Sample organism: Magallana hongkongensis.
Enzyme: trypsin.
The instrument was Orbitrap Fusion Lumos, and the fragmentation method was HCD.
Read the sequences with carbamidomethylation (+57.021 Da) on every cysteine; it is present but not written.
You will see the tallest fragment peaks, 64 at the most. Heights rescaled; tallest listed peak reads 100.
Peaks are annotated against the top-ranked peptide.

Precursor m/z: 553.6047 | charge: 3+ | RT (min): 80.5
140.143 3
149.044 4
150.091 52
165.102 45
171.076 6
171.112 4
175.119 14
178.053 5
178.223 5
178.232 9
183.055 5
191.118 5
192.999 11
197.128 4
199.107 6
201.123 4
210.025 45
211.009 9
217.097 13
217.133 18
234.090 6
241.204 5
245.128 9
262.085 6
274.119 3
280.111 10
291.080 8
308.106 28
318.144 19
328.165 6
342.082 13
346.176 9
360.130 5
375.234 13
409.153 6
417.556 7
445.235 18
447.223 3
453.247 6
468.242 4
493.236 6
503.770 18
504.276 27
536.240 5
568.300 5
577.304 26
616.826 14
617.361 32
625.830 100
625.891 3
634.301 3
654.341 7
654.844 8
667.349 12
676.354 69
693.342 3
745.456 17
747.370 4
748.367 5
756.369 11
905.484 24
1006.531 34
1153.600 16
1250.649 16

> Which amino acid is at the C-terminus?
Residue: arginine (R).

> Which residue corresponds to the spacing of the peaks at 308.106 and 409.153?
Peak-to-peak difference 101.047; matches threonine (T), residue mass 101.048.

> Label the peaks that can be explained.
625.830	y10++
676.354	y11++
1006.531	y8
617.361	y5
308.106	b2
504.276	y4
577.304	y9++
905.484	y7
503.770	y8++
217.133	internal PF-CO
745.456	y6
1250.649	y10
1153.600	y9
616.826	y10-H2O++
175.119	y1
375.234	y3
667.349	y11-H2O++
756.369	y12++
280.111	a2
245.128	internal PF
346.176	internal TPF
417.556	y10+++
262.085	internal CT
453.247	y7++
234.090	internal CT-CO
199.107	internal TP
328.165	internal TPF-H2O
409.153	b3
568.300	y9-H2O++
201.123	internal SL
171.112	internal TP-CO
747.370	y12-H2O++
634.301	internal PFTCK
447.223	internal TPFT

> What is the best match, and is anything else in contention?
FCTPFTCKLESLR
Estimated confidence: firm